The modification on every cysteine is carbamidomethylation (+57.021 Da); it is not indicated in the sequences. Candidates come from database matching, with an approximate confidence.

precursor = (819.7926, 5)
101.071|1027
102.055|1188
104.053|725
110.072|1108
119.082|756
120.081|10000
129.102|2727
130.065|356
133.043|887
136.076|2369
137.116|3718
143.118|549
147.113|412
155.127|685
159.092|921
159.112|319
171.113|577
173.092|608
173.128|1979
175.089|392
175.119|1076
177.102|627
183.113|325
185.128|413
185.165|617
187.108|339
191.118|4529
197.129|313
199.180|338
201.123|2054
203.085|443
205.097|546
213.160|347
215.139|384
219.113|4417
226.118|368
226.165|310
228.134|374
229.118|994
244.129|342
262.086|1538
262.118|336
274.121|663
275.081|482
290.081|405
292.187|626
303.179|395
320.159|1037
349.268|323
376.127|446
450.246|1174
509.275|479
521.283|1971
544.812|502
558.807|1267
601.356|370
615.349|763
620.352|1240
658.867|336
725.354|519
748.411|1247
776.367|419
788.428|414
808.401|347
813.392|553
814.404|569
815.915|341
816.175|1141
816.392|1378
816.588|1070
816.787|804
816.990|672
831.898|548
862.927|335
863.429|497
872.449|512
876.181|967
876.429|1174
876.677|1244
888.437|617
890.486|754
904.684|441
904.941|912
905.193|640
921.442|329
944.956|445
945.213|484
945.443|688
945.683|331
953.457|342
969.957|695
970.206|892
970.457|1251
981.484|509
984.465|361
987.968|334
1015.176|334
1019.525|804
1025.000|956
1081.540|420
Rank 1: FATCNPSTREQICEVEEGDKPDVDKAVEAAQVAFQR
Reliability: 90%
Mods: only the fixed ones
Calculated monoisotopic mass: 4093.9110 Da
Explained intensity: 36%
Bond coverage: 11 of 35
Source protein: Retinaldehyde dehydrogenase 3 (ALDH1A3, P47895)
Position in protein: 49-84
Observed mass: 4093.927 Da
Residues whose order the peaks leave open: F1-A2, C4-K20, P21-V27
Peak annotations:
  101.07 Imm-Q
  102.06 Imm-E
  120.08 Imm-F
  133.04 Imm-C(cam)
  175.12 y1
  191.12 a2
  219.11 b2
  303.18 y2
  320.16 b3
  376.13 internal TCN
  450.25 y3
  521.28 y4
  620.35 y5
  748.41 y6
  872.45 y16²⁺
  890.49 y8
  1019.53 y9

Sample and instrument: The biological material was derived from Homo sapiens. The sample: material: prostate tissue (FFPE radical prostatectomy); extract: whole cell protein extract, SAX fractionated; method: Super-SILAC spike-in reference, Q Exactive. Proteins were cut into peptides with trypsin. Tandem mass spectra were obtained by HCD.